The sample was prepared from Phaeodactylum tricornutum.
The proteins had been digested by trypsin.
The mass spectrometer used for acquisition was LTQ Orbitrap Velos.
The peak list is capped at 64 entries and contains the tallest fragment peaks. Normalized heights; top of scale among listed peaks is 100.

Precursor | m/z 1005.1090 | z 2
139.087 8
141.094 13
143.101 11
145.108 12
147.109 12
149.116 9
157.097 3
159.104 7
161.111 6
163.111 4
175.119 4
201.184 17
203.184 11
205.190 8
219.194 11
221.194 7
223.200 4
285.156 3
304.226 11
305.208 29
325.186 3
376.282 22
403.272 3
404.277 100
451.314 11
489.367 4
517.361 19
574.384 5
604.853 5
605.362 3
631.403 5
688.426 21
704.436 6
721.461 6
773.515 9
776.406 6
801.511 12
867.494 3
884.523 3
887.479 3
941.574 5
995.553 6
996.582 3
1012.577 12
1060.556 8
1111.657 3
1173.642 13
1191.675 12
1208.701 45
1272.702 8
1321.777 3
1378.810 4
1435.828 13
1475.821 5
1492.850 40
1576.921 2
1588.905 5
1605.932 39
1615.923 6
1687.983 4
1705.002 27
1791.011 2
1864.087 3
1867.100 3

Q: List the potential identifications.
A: [iTRAQ8plex]-VIGGGLPVGAYGGRK[iTRAQ8plex]
How sure: 99%

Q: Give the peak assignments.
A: 451.314: y_1 +K[iTRAQ8plex] | 721.461: y_4 +GGR | 884.523: y_5 +Y | 1012.577: y_7 +GA | 1111.657: y_8 +V | 1208.701: y_9 +P | 604.853: y_9++ | 1321.777: y_10 +L | 1378.810: y_11 +G | 1435.828: y_12 +G | 1492.850: y_13 +G | 1605.932: y_14 +I | 404.277: b_1 +[iTRAQ8plex]-V | 517.361: b_2 +I | 574.384: b_3 +G | 631.403: b_4 +G | 688.426: b_5 +G | 801.511: b_6 +L | 704.436: y_4-NH3 | 867.494: y_5-NH3 | 995.553: y_7-NH3 | 1191.675: y_9-NH3 | 1475.821: y_13-NH3 | 1588.905: y_14-NH3 | 376.282: a_1 | 489.367: a_2 | 773.515: a_6 | 996.582: p-NH3++ | 157.097: int VG | 285.156: int IGGG | 325.186: int GGLP

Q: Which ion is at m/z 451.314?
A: The ion y_1 gives the peak at m/z 451.314; it corresponds to the last residue (K), charge 1+.